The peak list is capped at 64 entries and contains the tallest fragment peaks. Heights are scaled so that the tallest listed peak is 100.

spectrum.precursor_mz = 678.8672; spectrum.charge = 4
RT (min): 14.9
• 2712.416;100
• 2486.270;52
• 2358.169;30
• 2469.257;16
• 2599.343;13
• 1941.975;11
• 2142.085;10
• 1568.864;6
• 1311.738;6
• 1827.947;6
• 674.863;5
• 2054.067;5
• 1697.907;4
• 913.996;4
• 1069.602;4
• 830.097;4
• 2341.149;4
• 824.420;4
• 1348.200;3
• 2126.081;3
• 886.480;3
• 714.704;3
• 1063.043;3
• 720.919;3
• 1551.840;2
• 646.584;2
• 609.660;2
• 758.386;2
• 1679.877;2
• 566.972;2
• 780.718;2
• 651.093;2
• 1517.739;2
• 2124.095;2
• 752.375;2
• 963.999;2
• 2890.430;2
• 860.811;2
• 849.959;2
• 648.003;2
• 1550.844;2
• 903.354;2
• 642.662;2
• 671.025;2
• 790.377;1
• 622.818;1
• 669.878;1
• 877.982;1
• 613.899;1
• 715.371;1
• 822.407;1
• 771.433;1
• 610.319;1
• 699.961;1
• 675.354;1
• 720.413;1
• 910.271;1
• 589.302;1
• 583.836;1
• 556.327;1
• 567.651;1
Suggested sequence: ILKSESLDEEEKLELQRRLAAQN (confident, 99%)
Elemental formula: C115H198N34O41
Theoretical neutral mass: 2711.4454 Da
Explained intensity: 79%
Bonds covered: 12 of 22
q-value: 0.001
From protein: cAMP regulated phosphoprotein 21 (Arpp21, A0A0G2JVX9)
Protein's organism: Rattus norvegicus
Order taken from the database: S4-E5, S6-L7, L13-E14, L15-Q22
Labelled peaks:
* 2712.416 = parent
* 2486.270 = y(21)
* 2358.169 = y(20)
* 2469.257 = y(21)-17
* 2599.343 = y(22)
* 1941.975 = y(16)
* 2142.085 = y(18)
* 1568.864 = y(13)
* 1311.738 = y(11)
* 1697.907 = y(14)
* 913.996 = y(15)^2
* 1069.602 = y(9)
* 2341.149 = y(20)-17
* 886.480 = b(8)
* 714.704 = y(18)^3
* 1063.043 = y(18)-17^2
* 1551.840 = y(13)-17
* 609.660 = y(15)^3
* 1679.877 = y(14)-18
* 2124.095 = y(18)-18
* 860.811 = b(22)^3
* 648.003 = y(16)^3
* 1550.844 = y(13)-18
* 822.407 = b(14)^2
* 771.433 = b(7)
* 720.413 = y(12)^2

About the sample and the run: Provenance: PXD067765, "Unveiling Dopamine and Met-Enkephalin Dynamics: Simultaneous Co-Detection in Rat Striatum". This one is from Rattus norvegicus. Fast-scan cyclic voltammetry at carbon microelectrodes was used to co-detect dopamine and met-enkephalin release in rat striatal slices under electrical stimulation of varying parameters. Peptides released from slices were captured on C18 microbeads and analysed by mass spectrometry to validate the enkephalin signals. Sample conditions: material: striatal slice releasate; extract: C18 microbead capture. The peptides under study were measured in the absence of a protease digestion step. Tandem mass spectra were obtained on timsTOF Pro 2.